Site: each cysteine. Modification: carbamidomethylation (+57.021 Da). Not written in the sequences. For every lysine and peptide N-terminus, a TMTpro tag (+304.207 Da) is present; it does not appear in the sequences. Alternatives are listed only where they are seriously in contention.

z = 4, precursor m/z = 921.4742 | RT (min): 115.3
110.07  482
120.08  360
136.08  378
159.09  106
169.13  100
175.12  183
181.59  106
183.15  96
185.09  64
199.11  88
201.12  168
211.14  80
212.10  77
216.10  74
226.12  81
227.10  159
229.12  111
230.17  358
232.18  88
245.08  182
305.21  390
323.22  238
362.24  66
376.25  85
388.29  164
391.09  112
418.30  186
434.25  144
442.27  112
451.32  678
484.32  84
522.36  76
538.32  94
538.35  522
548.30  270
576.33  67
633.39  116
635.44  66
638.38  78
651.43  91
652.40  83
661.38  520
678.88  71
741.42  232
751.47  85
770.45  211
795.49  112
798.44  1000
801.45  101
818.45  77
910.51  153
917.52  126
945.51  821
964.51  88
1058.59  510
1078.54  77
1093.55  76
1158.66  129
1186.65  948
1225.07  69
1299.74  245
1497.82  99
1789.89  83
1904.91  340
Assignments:
451.32 y1
538.35 y2
651.43 y3
795.49 y5
910.51 y6
362.24 b1
548.30 b3
661.38 b4
798.44 b5
945.51 b6
1058.59 b7
1186.65 b8
1299.74 b9
678.88 b10²⁺
1789.89 b14
1904.91 b15
633.39 a4
770.45 a5
917.52 a6
1158.66 a8
201.12 int SL
216.10 int GGT
229.12 int DI
245.08 int DE
391.09 int CDD
110.07 Imm-H
120.08 Imm-F
305.21 whole tag
Likeliest peptide: GGELHFLQIGGTCDDIDEADILVDGSLSK
Probability correct: 0.99
Mods: only the fixed ones
Theoretical neutral mass: 3681.8693 Da
Precursor error: -0.4 ppm
Explained intensity: 67%
Bonds covered: 16 of 28
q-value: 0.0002
Observed mass: 3681.868 Da

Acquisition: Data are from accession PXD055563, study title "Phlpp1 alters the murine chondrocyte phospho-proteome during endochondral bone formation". Sample source (organism): Mus musculus. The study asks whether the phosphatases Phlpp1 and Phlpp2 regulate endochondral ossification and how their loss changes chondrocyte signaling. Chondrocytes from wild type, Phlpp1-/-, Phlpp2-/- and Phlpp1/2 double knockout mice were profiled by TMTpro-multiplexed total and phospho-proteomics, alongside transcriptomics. Sample conditions: material: chondrocytes; extract: total protein (unenriched); fraction: 10. Digested with trypsin. Recorded on Orbitrap Fusion Lumos.